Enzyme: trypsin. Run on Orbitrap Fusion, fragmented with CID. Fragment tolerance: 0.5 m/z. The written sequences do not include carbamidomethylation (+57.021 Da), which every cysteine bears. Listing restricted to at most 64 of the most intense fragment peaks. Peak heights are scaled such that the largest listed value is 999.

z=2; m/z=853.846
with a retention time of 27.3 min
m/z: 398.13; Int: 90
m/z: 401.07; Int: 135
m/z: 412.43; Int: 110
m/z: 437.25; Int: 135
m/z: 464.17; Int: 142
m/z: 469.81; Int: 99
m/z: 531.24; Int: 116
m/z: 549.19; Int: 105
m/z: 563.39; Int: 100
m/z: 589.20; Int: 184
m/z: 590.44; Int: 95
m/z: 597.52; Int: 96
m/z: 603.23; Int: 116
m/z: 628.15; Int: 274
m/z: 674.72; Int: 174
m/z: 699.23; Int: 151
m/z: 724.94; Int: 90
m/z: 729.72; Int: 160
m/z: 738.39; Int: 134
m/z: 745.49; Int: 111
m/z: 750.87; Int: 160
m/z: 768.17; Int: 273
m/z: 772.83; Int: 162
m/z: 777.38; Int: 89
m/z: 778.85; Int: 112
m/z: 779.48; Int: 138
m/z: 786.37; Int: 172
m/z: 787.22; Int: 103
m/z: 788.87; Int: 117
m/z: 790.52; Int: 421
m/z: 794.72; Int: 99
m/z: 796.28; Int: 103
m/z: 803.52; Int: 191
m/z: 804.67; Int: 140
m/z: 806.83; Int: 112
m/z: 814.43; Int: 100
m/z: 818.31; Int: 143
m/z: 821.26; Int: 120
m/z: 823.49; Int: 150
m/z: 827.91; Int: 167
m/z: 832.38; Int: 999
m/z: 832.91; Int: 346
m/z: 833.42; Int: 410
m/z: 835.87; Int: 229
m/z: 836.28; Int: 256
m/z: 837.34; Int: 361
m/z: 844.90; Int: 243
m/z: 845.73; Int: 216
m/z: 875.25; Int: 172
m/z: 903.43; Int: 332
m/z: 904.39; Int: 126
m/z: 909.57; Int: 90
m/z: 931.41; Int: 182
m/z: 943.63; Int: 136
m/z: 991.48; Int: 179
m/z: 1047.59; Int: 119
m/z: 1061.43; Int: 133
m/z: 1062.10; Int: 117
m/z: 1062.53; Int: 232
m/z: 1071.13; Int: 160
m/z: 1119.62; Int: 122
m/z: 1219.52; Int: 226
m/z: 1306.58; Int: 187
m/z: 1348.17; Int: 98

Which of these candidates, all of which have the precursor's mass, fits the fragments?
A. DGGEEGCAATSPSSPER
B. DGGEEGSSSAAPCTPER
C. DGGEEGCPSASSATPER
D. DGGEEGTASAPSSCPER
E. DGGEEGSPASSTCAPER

Best fit: D
Compare the matched b and y ions: 8 for A, 7 for B, 9 for C, 13 for D and 8 for E.

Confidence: almost certain
What each peak is: 832.38: y(7), 903.43: y(8), 1061.43: y(10), 531.24: y(10)²⁺, 1219.52: y(12), 1306.58: b(14), 628.15: b(7)-H2O, 699.23: b(8)-H2O, 786.37: b(9)-H2O, 844.90: precursor-H2O²⁺, 787.22: b(9)-H2O iso1, 904.39: y(8) iso1